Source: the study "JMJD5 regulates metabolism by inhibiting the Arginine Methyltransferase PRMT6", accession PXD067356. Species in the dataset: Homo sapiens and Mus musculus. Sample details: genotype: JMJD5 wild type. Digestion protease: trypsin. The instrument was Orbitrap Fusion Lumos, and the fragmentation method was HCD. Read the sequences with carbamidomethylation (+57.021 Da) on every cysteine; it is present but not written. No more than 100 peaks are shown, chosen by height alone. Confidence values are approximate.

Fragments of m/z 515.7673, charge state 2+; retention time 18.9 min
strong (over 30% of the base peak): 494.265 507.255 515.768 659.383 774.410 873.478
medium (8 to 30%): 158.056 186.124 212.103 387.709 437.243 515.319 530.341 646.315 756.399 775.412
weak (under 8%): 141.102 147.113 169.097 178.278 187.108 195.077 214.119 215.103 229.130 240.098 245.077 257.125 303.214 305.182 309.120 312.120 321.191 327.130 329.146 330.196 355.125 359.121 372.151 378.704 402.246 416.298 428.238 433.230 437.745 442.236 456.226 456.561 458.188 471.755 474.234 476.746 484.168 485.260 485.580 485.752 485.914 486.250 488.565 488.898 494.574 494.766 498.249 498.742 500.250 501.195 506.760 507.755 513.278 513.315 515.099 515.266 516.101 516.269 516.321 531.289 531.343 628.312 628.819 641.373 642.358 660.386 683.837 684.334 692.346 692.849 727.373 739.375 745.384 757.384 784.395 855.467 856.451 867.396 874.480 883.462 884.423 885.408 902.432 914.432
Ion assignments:
y6: 774.410
p 2+: 515.768
p-NH3 2+: 507.255
y5: 659.383
y7: 873.478
b1: 158.056
y7 2+: 437.243
y4: 530.341
y6 2+: 387.709
y6-H2O: 756.399
y6 isotope: 775.412
b3-NH3: 355.125
y2: 303.214
b2: 257.125
p 2+ isotope: 516.269
y6-NH3: 757.384
y5-H2O: 641.373
y5-H2O 2+: 321.191
y5 2+: 330.196
y3: 416.298
p-NH3 2+ isotope: 507.755
y5-NH3: 642.358
y1: 147.113
a2: 229.130
y7 isotope: 874.480
y5 isotope: 660.386
b7: 884.423
b3: 372.151
y4-NH3: 513.315
p-H2O 2+: 506.760
b7-NH3: 867.396
y7-H2O: 855.467
y7-H2O 2+: 428.238
y7 2+ isotope: 437.745
internal ENIR: 513.278
internal DE: 245.077
b2-NH3: 240.098
y7-NH3: 856.451
b4-NH3: 484.168
internal VD-CO: 187.108
y6-H2O 2+: 378.704
y4 isotope: 531.343
internal VD: 215.103
internal DEN: 359.121
internal VDEN: 458.188
b4: 501.195
Peptide: [+43.0058]-NVDENIRK - moderate, 80%; else something unlisted - very low, 20%